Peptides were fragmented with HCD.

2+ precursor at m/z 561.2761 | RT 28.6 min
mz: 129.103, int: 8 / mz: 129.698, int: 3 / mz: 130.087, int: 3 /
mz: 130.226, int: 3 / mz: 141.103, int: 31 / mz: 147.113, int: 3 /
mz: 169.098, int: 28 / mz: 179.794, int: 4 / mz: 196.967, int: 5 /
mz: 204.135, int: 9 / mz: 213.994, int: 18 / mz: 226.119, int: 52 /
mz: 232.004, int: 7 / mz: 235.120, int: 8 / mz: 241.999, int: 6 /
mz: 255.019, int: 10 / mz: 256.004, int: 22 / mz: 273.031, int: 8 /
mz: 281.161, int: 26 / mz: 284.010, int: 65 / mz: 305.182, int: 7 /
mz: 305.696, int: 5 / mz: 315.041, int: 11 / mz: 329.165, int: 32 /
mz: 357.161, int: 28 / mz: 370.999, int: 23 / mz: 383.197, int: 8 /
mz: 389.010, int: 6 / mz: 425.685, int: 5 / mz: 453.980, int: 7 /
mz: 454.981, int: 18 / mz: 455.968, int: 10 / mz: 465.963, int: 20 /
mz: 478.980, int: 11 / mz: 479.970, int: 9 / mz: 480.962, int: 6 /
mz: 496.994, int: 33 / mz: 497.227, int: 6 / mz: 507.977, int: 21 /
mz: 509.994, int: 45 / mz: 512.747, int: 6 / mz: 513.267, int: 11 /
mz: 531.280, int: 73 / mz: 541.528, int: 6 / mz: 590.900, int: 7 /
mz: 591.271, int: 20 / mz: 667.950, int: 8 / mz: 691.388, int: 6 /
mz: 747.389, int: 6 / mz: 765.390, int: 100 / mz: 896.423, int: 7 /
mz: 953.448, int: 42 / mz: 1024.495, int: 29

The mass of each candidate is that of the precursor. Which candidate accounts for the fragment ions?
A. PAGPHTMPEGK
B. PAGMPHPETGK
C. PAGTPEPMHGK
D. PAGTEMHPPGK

PAGMPHPETGK, choice B. In terms of matched b and y ions, the counts are 8 for A, 14 for B, 8 for C and 8 for D.

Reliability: high
Explained peaks: 129.103 (y1-H2O) | 130.087 (y1-NH3) | 141.103 (a2) | 147.113 (y1) | 169.098 (b2) | 204.135 (y2) | 226.119 (b3) | 235.120 (internal PH) | 305.182 (y3) | 329.165 (a4) | 357.161 (b4) | 383.197 (y7 2+) | 512.747 (y10 2+) | 513.267 (y5-H2O) | 531.280 (y5) | 591.271 (b6) | 747.389 (y7-H2O) | 765.390 (y7) | 896.423 (y8) | 953.448 (y9) | 1024.495 (y10)